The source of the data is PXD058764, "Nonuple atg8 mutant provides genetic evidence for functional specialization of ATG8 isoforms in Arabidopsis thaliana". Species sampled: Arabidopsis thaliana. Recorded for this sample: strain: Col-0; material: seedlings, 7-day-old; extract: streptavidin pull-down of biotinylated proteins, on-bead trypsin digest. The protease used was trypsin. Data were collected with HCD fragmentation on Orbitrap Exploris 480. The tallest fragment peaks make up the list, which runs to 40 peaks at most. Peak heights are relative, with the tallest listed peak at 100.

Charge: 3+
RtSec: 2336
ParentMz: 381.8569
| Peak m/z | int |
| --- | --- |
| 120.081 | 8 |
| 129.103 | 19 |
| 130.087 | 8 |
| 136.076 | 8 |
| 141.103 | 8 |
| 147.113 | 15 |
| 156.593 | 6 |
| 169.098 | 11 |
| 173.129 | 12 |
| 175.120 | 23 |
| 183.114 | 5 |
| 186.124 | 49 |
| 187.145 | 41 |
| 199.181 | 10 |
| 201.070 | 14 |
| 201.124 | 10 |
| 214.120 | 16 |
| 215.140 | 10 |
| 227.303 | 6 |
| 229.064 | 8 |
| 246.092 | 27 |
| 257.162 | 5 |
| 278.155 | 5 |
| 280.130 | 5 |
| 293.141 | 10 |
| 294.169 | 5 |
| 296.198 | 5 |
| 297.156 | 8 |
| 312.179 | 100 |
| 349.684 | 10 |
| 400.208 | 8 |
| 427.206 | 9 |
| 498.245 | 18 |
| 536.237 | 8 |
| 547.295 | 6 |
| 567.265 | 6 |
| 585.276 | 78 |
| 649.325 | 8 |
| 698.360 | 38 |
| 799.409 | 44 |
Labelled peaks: 175.12 is y1 +R, 312.18 is y2 +H, 156.59 is y2^2+, 427.21 is y3 +D, 498.25 is y4 +A, 585.28 is y5 +S, 293.14 is y5^2+, 698.36 is y6 +L, 349.68 is y6^2+, 799.41 is y7 +T, 400.21 is y7^2+, 246.09 is b2 +MN, 294.17 is y2-H2O, 567.27 is y5-H2O, 229.06 is b2-NH3, 173.13 is internal VT-CO, 183.11 is internal VT-H2O, 186.12 is internal NV-CO, 187.15 is internal TL-CO, 201.12 is internal VT, 214.12 is internal NV, 215.14 is internal TL
Shortlist:
- MNVTLSADHR, very strong
Modifications: none | Formula: C46H78N16O16S | Calculated monoisotopic mass: 1142.5502 Da | Cleavages seen: 8 of 9 | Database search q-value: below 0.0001 | Observed mass: 1142.549 Da